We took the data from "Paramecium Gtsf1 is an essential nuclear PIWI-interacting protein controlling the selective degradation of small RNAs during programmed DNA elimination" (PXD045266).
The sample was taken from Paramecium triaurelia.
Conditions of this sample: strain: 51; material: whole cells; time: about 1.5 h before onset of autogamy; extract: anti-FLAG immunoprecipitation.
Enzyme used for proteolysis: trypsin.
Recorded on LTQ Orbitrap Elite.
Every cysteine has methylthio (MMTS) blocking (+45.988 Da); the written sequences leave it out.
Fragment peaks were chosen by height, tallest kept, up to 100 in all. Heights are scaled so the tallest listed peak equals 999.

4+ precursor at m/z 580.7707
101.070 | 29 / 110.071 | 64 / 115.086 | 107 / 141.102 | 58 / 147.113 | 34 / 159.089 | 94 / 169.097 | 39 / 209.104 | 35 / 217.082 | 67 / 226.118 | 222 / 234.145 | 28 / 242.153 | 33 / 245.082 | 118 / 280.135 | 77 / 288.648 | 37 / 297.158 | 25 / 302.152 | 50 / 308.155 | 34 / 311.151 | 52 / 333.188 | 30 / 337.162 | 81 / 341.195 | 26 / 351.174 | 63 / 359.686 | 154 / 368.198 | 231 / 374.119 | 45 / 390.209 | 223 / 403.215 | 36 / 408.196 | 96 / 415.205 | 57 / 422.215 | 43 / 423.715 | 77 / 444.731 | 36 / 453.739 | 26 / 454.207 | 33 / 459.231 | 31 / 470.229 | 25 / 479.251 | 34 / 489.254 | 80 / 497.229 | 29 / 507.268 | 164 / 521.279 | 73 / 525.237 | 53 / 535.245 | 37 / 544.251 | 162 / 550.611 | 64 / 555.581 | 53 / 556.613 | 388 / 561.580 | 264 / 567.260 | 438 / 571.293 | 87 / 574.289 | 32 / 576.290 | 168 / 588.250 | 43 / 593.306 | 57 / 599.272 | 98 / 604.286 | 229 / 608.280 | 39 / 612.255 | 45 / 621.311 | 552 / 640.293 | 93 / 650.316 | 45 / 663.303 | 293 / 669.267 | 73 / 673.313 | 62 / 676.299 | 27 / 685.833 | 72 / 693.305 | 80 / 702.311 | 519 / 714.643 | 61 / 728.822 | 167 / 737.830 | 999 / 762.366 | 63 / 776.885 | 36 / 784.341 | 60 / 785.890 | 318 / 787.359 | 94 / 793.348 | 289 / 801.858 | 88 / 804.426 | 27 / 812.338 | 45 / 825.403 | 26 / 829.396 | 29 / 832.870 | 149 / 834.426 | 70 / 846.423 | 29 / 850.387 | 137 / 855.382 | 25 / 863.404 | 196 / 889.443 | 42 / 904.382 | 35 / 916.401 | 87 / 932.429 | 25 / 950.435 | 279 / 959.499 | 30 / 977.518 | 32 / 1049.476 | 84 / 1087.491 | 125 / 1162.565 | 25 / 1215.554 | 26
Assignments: y3 333.188 | y4 390.209 | y5 576.290 | y5++ 288.648 | y8 863.404 | y9 950.435 | y10 1087.491 | y10++ 544.251 | y11 1215.554 | y11++ 608.280 | y13++ 702.311 | y14++ 737.830 | y15++ 801.858 | y16++ 850.387 | y16+++ 567.260 | b3 337.162 | b4 408.196 | b5 507.268 | b6 621.311 | b7++ 359.686 | b8 846.423 | b8++ 423.715 | b9++ 459.231 | b19+++ 663.303 | y5-NH3++ 280.135 | y9-H2O 932.429 | y10-H2O++ 535.245 | y11-H2O++ 599.272 | y13-H2O++ 693.305 | y14-H2O++ 728.822 | y15-NH3++ 793.348 | b5-H2O 489.254 | b6-NH3 604.286 | b6-H2O++ 302.152 | b7-NH3++ 351.174 | b8-NH3 829.396 | b8-NH3++ 415.205 | a1 101.070 | int(AH) 209.104 | int(ES) 217.082 | int(PQ) 226.118 | int(PQA) 297.158 | int(HAVN) 422.215 | imm H 110.071 | imm W 159.089
Suggested sequence: QAHAVNPQAGMQHSAESWGTGR
Estimated confidence: 0.99
Calculated monoisotopic mass: 2319.0563 Da; Error: -1.1 ppm; Backbone bonds with an ion: 14 of 21; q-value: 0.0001; Observed mass: 2319.054 Da